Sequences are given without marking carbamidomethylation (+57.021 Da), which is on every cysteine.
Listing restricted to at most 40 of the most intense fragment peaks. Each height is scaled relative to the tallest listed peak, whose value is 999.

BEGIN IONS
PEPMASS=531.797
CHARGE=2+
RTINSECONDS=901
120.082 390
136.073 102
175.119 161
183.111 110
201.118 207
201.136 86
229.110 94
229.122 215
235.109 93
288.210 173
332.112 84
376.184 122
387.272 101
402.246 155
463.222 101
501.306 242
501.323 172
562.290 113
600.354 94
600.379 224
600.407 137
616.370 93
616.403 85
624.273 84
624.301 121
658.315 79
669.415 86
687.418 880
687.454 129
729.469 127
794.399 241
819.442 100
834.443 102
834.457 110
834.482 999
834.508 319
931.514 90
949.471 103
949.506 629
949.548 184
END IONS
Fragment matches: y1 +R 175.119; y3 +VL 387.272; y4 +N 501.306; y5 +V 600.379; y6 +S 687.418; y7 +F 834.482; y8 +D 949.506; b2 +LD 229.122; b3 +F 376.184; b4 +S 463.222; b5 +V 562.290; y6-H2O 669.415; y8-H2O 931.514; b6-H2O 658.315; internal FS 235.109; F immonium 120.082
Possible sequences:
  LDFSVNVLR (prob. 90%)
Mods: none
Molecular formula: C48H79N13O14
Calculated monoisotopic mass: 1061.5869 Da
Organism: Strongyloides stercoralis
Measured neutral mass: 1061.579 Da
Stretches of unproven order: V7-L8

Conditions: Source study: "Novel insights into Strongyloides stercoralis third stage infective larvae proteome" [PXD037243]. The analysed material came from Strongyloides stercoralis. 10,000 iL3 lysed in RapiGest/TEAB with sonication; reduced (TCEP), alkylated (iodoacetamide), trypsin-digested, C18 cleanup. Micro-LC (Halo C18) and nano-LC (PepMap C18) with TripleTOF 5600+ DDA; searched with ProteinPilot/Mascot against S. stercoralis UniProt. Conditions of this sample: material: infective third-stage larvae (iL3); time: 3 days agar plate culture; extract: RapiGest SF in TEAB lysate, tryptic digest. Digestion of the proteins employed trypsin. The peptides were measured on TripleTOF 5600.